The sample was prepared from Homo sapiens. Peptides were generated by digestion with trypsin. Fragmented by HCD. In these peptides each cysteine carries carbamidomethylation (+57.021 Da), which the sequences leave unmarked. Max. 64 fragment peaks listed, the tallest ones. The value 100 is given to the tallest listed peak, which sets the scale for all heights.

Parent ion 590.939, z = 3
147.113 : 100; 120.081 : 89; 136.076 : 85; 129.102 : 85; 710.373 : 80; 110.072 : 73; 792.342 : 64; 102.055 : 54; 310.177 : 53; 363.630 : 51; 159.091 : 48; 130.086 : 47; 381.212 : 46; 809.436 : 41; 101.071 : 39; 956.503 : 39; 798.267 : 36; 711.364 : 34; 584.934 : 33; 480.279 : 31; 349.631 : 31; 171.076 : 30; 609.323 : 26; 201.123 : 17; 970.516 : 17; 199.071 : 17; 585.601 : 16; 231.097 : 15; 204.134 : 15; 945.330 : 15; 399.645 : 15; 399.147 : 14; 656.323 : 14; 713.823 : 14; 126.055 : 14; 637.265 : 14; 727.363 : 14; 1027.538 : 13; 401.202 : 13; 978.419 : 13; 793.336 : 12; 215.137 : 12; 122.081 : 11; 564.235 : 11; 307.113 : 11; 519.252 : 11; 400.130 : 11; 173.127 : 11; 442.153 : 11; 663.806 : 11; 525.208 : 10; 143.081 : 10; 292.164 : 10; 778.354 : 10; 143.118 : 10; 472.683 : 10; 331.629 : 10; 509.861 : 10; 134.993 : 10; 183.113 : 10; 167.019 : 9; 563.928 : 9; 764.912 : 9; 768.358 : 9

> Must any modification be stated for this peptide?
Yes, the following: oxidation on M5.

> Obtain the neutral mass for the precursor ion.
Subtract 1.00728 from the m/z and multiply the result by 3: 1769.795 Da.

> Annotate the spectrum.
101.071 (a1); 102.055 (Imm-E); 110.072 (Imm-H); 120.081 (Imm-F); 129.102 (y1-H2O); 130.086 (y1-NH3); 136.076 (Imm-Y); 147.113 (y1); 173.127 (internal VT-CO); 183.113 (internal VT-H2O); 199.071 (b2-NH3); 201.123 (internal VT); 231.097 (internal TE); 292.164 (y2-H2O); 310.177 (y2); 363.630 (b6-H2O^2); 381.212 (y3); 399.147 (b7-H2O^2); 399.645 (b7-NH3^2); 400.130 (internal DM(ox)H); 401.202 (internal TEVA); 442.153 (b4-H2O); 472.683 (b8-H2O^2); 480.279 (y4); 584.934 (precursor-H2O^3); 609.323 (y5); 637.265 (b11-H2O^2); 656.323 (y11^2); 710.373 (y6); 778.354 (y13^2); 798.267 (b7-NH3); 809.436 (y7); 945.330 (b8-NH3); 956.503 (y8); 1027.538 (y9)

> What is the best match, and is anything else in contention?
1. QSEDM(ox)HAFVTEVAYK: 99%

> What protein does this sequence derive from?
Dihydroxyacetone phosphate acyltransferase (GNPAT, O15228), residues 358 to 372.

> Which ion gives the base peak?
The peak at m/z 147.113 is the ion y1, which here means the last residue (K), charge 1+.

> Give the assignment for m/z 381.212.
m/z 381.212 is identified as y3, representing the last 3 residues (AYK), charge 1+.

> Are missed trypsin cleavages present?
The peptide contains none.